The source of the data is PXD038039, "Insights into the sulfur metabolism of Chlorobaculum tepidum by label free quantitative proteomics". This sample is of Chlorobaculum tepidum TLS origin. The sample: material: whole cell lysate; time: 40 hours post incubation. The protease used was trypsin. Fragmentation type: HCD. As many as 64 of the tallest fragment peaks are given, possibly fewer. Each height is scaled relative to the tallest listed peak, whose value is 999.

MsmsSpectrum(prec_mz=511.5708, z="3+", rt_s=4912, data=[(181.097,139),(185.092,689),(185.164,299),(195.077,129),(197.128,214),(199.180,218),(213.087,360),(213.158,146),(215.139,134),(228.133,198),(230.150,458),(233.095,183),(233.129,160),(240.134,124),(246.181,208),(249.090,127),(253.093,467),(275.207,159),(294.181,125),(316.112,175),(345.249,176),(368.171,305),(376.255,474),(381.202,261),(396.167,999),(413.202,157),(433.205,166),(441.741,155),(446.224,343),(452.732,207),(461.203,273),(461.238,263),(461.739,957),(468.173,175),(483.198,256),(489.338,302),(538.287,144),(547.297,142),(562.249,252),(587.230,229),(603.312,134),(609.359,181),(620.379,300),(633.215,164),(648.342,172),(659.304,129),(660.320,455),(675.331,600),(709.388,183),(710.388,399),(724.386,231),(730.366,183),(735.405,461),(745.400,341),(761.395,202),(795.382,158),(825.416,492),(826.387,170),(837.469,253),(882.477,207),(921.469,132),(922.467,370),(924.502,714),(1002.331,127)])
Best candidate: M[+15.9949]ETDGTFDMITKK (confidence 90%)
Mods: oxidation on M1 | Chemical formula: C64H105N15O24S2 | Calculated monoisotopic mass: 1531.6898 Da | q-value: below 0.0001 | Source protein: Small ribosomal subunit protein uS2 (rpsB, Q8KBK6) | Species: Chlorobaculum tepidum | Residues the ladder does not order: M1-T6
Peaks accounted for: 275.21 [y2]; 376.26 [y3]; 489.34 [y4]; 620.38 [y5]; 735.41 [y6]; 882.48 [y7]; 441.74 [y7(2+)]; 213.09 [b2-CH4SO]; 587.23 [b6-CH4SO]; 633.22 [b6-H2O]; 249.09 [a2]